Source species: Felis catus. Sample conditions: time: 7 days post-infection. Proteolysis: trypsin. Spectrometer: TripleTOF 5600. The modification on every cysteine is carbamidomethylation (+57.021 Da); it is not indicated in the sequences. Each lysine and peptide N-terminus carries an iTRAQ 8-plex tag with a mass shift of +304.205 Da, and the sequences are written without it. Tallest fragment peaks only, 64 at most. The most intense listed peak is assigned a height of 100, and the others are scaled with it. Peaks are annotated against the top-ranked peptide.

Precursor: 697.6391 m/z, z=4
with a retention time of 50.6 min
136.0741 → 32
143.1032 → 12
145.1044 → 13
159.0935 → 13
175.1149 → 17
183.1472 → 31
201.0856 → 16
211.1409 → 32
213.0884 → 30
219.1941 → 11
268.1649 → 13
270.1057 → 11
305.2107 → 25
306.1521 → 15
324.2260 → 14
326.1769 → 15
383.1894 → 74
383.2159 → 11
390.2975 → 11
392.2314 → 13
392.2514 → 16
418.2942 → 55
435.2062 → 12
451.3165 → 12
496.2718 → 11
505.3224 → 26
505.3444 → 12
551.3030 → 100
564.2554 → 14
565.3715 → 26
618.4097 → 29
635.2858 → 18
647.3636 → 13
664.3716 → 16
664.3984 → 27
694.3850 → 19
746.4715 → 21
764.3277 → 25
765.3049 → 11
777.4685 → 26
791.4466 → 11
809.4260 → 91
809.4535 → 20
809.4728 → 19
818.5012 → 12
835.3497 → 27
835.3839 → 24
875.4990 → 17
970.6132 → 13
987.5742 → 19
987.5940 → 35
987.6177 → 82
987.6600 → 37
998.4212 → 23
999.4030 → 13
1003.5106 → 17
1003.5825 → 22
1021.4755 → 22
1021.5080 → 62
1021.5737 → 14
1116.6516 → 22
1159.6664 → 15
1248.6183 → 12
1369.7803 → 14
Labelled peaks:
268.1649  internal-AVP
270.1057  internal-GDP
305.2107  whole tag
324.2260  internal-PLL
383.1894  internal-PDLG
383.2159  y(3)
390.2975  a(1)
418.2942  b(1)
551.3030  y(5)
565.3715  b(2)
647.3636  y(6)-NH3
664.3984  y(6)
777.4685  y(7)
809.4260  b(4)
875.4990  y(18)-NH3²⁺
987.6177  y(9)
1003.5106  b(6)-H2O
1021.5080  b(6)
1159.6664  y(11)
1248.6183  b(9)
1369.7803  y(13)
Putative peptide: LFEDPDLGGAVPLGDPLLLPAAHR
P(correct): 0.99
Next best: none
Molecular formula: C121[13C]7H203N32[15N]O36
Mass error: -0.0 ppm
Intensity explained: 47%
Bond coverage: 12 of 23
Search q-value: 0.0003
From protein: PX domain-containing protein (HS1BP3, A0ABI7X2Y6)
Residues: 267-290
Species: Felis catus
Neutral mass: 2786.527 Da
Residues the ladder does not order: E3-D4, P5-D6, L7-G9, A10-V11, P12-L13, G14-D15, P16-L17, P20-A21, A22-R24